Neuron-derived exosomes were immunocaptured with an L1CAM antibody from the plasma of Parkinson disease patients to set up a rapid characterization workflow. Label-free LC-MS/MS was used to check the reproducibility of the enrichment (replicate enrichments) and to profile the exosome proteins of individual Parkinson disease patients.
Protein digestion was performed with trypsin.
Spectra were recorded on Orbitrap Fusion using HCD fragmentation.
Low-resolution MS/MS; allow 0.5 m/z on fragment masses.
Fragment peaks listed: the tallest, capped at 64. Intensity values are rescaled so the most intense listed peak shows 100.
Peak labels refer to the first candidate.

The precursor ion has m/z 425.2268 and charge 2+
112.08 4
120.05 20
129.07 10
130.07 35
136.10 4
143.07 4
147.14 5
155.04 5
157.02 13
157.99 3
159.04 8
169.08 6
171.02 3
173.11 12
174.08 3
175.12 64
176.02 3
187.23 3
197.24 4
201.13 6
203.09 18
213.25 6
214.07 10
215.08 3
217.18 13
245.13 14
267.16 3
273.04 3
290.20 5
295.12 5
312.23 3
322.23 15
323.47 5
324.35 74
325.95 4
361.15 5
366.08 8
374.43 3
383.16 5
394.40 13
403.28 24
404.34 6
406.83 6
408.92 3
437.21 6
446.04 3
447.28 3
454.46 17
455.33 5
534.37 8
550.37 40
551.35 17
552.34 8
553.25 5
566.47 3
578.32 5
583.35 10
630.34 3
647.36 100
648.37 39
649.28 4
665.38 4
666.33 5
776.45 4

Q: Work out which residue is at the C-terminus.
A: It is arginine (R).

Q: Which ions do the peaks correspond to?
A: 120.05 = imm F; 157.02 = y(1)-H2O; 175.12 = y(1) or a(2); 203.09 = b(2); 290.20 = y(2); 324.35 = y(5)(2+); 403.28 = y(3); 404.34 = y(3) 13C; 550.37 = y(4); 551.35 = y(4) 13C; 630.34 = y(5)-NH3; 647.36 = y(5); 648.37 = y(5) 13C

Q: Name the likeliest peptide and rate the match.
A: TTPFLDR
Estimated probability: 99%